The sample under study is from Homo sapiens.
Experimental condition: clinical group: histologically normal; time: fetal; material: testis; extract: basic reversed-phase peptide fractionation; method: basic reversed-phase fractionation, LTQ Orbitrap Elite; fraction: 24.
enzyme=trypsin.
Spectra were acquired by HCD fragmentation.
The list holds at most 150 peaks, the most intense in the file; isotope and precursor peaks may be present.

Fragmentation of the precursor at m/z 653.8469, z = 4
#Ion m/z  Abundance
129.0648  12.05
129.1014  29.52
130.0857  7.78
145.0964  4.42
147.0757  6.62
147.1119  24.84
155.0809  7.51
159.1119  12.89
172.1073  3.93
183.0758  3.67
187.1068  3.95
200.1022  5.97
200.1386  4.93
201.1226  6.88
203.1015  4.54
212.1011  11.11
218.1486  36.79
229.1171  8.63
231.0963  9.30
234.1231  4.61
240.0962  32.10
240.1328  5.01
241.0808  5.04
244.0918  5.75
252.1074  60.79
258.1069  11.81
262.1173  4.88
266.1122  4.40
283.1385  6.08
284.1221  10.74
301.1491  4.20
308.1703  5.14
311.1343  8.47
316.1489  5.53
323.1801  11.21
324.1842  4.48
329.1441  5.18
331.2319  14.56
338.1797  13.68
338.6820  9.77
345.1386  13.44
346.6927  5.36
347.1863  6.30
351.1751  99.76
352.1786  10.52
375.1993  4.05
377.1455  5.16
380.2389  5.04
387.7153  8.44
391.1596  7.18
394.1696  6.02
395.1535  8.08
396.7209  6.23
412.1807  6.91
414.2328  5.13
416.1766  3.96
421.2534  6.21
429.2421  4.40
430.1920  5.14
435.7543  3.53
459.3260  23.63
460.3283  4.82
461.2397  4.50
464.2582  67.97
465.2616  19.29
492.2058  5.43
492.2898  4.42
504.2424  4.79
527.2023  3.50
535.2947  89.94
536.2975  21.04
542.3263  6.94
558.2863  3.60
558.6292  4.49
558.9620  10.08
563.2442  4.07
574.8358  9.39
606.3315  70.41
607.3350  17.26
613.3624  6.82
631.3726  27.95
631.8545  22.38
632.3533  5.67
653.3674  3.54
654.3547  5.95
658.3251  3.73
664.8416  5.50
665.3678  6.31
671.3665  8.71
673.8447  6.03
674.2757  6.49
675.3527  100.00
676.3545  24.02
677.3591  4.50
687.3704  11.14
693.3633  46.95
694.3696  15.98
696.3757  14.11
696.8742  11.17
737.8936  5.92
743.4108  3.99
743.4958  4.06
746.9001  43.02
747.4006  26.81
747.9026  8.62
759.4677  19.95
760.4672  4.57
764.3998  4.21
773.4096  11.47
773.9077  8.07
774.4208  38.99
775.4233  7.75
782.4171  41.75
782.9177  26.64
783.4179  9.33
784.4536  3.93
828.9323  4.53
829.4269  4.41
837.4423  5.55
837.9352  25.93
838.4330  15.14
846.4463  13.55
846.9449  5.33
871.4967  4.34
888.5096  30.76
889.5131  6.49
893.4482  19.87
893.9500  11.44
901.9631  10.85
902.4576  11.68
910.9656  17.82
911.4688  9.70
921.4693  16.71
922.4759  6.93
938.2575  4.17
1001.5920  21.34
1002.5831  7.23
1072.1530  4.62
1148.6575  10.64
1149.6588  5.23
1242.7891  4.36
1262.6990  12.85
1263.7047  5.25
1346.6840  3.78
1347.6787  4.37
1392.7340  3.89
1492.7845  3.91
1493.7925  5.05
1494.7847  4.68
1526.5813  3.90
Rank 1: (carb)-AHVLAASVEQATENFLEKGDKIAK
ID confidence: firm
Modifications: carbamylation on the N-terminus
Chemical formula: C114H186N32O38
Explained intensity: 86%
Cleavages seen: 21 of 23
Protein: Catenin alpha-1 (CTNNA1, P35221)
Order taken from the database: A1-H2, G19-D20
Peaks accounted for:
- y1, 147.1119
- y2, 218.1486
- y3, 331.2319
- y4, 459.3260
- y6, 631.3726
- y7, 759.4677
- y7++, 380.2389
- y8, 888.5096
- y9, 1001.5920
- y10, 1148.6575
- y10++, 574.8358
- y11, 1262.6990
- y11++, 631.8545
- y12++, 696.3757
- y13, 1492.7845
- y13++, 746.9001
- y14++, 782.4171
- y15++, 846.4463
- y16++, 910.9656
- b2, 252.1074
- b3, 351.1751
- b4, 464.2582
- b5, 535.2947
- b6, 606.3315
- b7, 693.3633
- b7++, 347.1863
- b8++, 396.7209
- b9, 921.4693
- b9++, 461.2397
- y1-H2O, 129.1014
- y1-NH3, 130.0857
- y2-H2O, 200.1386
- y2-NH3, 201.1226
- y6-H2O, 613.3624
- y8-H2O++, 435.7543
- y9-H2O++, 492.2898
- y12-H2O++, 687.3704
- y13-H2O++, 737.8936
- y14-H2O++, 773.4096
- y15-H2O++, 837.4423
- y15-NH3++, 837.9352
- y16-H2O++, 901.9631
- b7-H2O, 675.3527
- b7-H2O++, 338.1797
- b8-H2O, 774.4208
- b8-H2O++, 387.7153
- a3, 323.1801
- a7, 665.3678
- internal SV-CO, 159.1119
- internal QA-CO, 172.1073
- internal SV, 187.1068
- internal QA, 200.1022
- internal TE-CO, 203.1015
- internal VE, 229.1171
- internal TE, 231.0963
- internal NF-CO, 234.1231
- internal EQ-H2O, 240.0962
- internal EN, 244.0918
- internal EQ, 258.1069
- internal NF, 262.1173
- internal QAT-H2O, 283.1385
- internal QAT, 301.1491
- internal EQA-H2O, 311.1343
- internal SVE, 316.1489
- internal EQA, 329.1441
- internal TEN, 345.1386
- internal NFL, 375.1993
- internal ENF, 391.1596
- internal GDKI, 414.2328
- internal ATEN, 416.1766
- internal HVLA, 421.2534
- internal KGDK, 429.2421
- internal EQAT, 430.1920
- internal TENF, 492.2058
- internal ENFL, 504.2424
- a3 M+1, 324.1842
- b7-H2O++ M+1, 338.6820
- b3 M+1, 352.1786
- y4 M+1, 460.3283
- b4 M+1, 465.2616
- b5 M+1, 536.2975
- b6 M+1, 607.3350
- y11++ M+1, 632.3533
- b7-H2O M+1, 676.3545
- b7-H2O M+2, 677.3591
- b7 M+1, 694.3696
- y12++ M+1, 696.8742
- y13++ M+1, 747.4006
- y13++ M+2, 747.9026
- y7 M+1, 760.4672
- y14-H2O++ M+1, 773.9077
- b8-H2O M+1, 775.4233
- y14++ M+1, 782.9177
- y14++ M+2, 783.4179
- y15-NH3++ M+1, 838.4330
- y15++ M+1, 846.9449
- y8 M+1, 889.5131
- y16-H2O++ M+1, 902.4576
- y16++ M+1, 911.4688
- b9 M+1, 922.4759
- y10 M+1, 1149.6588
- y11 M+1, 1263.7047
- y13 M+1, 1493.7925
- y13 M+2, 1494.7847